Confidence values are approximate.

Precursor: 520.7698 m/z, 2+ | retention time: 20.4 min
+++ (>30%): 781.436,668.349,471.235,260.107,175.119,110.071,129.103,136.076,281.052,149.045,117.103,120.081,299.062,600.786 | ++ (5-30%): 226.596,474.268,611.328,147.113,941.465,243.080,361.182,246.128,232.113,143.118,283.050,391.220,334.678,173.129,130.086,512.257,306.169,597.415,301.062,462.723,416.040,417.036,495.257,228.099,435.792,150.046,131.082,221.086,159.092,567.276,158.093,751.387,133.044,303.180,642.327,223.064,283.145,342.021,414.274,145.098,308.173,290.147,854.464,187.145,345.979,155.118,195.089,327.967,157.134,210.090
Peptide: VC(cam)LGHIADR (99%)
Mods: carbamidomethylation on C2
Mass error: +1.7 ppm
Explained intensity: 48%
Backbone bonds with an ion: 8 of 8
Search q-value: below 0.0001
Precursor neutral mass: 1039.525 Da
Residues whose order the peaks leave open: none
Peak labels: Imm-H = 110.071, Imm-C(cam) = 133.044, y1-NH3 = 158.093, y1 = 175.119, int GH = 195.089, a2 = 232.113, b2 = 260.107, y2 = 290.147, y5++ = 306.169, int LGH = 308.173, y6++ = 334.678, y3 = 361.182, y7++ = 391.220, y8-NH3++ = 462.723, y8++ = 471.235, y4 = 474.268, parent-NH3++ = 512.257, b5 = 567.276, y5 = 611.328, y6 = 668.349, b7 = 751.387, y7 = 781.436, y8 = 941.465

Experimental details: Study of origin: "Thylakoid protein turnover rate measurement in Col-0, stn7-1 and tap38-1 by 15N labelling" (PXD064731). The sample comes from Arabidopsis thaliana. Sample details: strain: Col-0; genotype: wild type; treatment: 15N metabolic labelling. The protein sample was treated with trypsin for digestion. Data were collected with HCD fragmentation on Orbitrap Exploris 240.